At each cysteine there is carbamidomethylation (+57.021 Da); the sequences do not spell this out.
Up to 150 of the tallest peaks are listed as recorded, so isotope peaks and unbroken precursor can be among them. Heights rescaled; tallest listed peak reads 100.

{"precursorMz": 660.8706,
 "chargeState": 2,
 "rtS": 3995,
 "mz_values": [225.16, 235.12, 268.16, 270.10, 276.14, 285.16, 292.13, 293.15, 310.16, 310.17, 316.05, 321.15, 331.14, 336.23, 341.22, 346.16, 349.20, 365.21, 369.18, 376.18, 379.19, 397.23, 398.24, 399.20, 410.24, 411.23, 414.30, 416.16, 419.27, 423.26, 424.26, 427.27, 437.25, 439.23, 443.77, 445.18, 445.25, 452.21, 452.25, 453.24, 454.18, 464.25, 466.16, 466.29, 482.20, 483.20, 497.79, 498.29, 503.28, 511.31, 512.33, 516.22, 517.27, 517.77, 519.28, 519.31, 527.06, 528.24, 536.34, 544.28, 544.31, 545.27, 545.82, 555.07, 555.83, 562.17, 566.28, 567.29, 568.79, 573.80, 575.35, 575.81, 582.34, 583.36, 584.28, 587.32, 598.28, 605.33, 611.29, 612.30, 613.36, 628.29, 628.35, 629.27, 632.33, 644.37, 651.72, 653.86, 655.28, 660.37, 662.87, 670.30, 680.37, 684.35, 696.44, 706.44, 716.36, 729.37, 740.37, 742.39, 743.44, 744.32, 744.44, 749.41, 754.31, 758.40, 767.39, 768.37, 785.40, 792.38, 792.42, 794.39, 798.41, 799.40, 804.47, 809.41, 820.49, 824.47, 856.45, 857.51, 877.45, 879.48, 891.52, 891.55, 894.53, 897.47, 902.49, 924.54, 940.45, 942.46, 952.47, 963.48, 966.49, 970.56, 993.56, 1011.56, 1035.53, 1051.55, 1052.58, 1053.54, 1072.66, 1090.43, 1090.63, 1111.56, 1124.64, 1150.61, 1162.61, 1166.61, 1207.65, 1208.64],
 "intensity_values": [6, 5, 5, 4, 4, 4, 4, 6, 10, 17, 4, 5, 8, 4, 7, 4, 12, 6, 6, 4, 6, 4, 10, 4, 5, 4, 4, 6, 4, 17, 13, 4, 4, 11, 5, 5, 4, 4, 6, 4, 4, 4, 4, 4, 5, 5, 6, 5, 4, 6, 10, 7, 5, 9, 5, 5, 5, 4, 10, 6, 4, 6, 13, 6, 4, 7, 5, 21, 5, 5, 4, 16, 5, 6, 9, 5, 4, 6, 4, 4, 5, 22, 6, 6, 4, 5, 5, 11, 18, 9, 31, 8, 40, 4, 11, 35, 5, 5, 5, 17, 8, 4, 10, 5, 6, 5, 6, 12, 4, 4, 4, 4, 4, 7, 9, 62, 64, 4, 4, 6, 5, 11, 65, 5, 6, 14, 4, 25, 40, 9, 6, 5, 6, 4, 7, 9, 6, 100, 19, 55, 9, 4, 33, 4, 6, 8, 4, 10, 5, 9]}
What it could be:
#1 LGVCANGLLIYK (99%)
Theoretical neutral mass: 1319.7271 Da
Backbone bonds with an ion: 9 of 11
Protein match: Protein 4.1 (EPB41L2, A0A3Q1LWK1)
Species: Bos taurus
Neutral mass: 1319.727 Da
Residues the ladder does not order: G7-L8, Y11-K12
Matched peaks:
m/z 310.17: y2
m/z 423.26: y3
m/z 536.34: y4
m/z 706.44: y6
m/z 820.49: y7
m/z 891.52: y8
m/z 1051.55: y9
m/z 1150.61: y10
m/z 575.81: y10++
m/z 1207.65: y11
m/z 785.40: b8
m/z 1011.56: b10
m/z 293.15: y2-NH3
m/z 519.31: y4-NH3
m/z 517.77: y9-NH3++
m/z 567.29: y10-NH3++
m/z 655.28: b7-NH3
m/z 767.39: b8-H2O
m/z 768.37: b8-NH3
m/z 993.56: b10-H2O
m/z 331.14: int. VCA
m/z 398.24: int. NGLL
m/z 445.18: int. VCAN

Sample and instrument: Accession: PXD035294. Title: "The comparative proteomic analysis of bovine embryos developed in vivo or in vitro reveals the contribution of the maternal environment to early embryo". The biological material was derived from Bos taurus. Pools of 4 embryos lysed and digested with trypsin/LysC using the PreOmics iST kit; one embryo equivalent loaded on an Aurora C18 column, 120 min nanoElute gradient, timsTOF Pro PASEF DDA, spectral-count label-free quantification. Experimental condition: material: pool of 4 embryos; time: 4-6 cell stage. Digestion of the proteins employed trypsin. The mass spectrometer was timsTOF.